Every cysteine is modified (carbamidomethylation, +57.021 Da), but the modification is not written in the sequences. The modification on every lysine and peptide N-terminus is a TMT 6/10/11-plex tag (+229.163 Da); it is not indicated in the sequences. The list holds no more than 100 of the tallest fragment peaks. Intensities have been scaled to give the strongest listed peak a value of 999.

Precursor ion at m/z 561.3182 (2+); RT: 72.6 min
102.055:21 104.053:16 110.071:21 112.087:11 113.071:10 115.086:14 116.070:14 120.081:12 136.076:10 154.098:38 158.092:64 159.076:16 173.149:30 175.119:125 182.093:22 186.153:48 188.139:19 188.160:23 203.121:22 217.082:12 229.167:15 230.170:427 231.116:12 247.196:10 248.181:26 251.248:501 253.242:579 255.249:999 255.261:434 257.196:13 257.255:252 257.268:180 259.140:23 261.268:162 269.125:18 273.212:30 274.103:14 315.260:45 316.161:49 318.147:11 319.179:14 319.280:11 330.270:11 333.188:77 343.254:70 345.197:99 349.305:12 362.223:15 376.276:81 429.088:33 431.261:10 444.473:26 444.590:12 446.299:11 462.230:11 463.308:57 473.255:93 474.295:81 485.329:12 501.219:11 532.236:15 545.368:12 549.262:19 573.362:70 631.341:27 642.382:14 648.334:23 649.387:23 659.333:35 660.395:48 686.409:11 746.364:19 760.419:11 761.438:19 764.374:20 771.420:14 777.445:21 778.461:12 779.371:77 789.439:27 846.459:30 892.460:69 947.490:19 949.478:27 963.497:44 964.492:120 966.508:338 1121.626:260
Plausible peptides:
1. IMVSEGTR [good, 90%]
Elemental formula: C44[13C]4H85N12[15N]O15S
Calculated monoisotopic mass: 1120.6113 Da
Precursor error: +9.4 ppm
Bond coverage: 7 of 7
Protein match: Acetyltransferase component of pyruvate dehydrogenase complex (A0A3Q2CYJ8)
Species: Cyprinodon variegatus
Measured neutral mass: 1120.622 Da
Labelled peaks:
imm. E: 102.055
imm. M: 104.053
imm. R-NH3: 112.087
y1-NH3: 158.092
y1: 175.119
intact tag: 230.170
y2-NH3: 259.140
a1: 315.260
y3-NH3: 316.161
y3: 333.188
b1: 343.254
a2: 446.299
y4: 462.230
b2: 474.295
y5-NH3: 532.236
a3: 545.368
y5: 549.262
b3: 573.362
b4-H2O: 642.382
y6: 648.334
b4: 660.395
a5: 761.438
b5-H2O: 771.420
y7: 779.371
b5: 789.439
b6: 846.459

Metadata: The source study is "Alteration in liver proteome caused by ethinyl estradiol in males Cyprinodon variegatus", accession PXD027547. Sample organism: Cyprinodon variegatus. Recorded for this sample: run type: fraction series; material: liver; sex: male; TMT mix: 5 ethinyl estradiol 100 ng/L pools and 5 solvent control (DMSO) pools; time: 7 days exposure. The digest was prepared with trypsin. Acquired on LTQ Orbitrap Elite.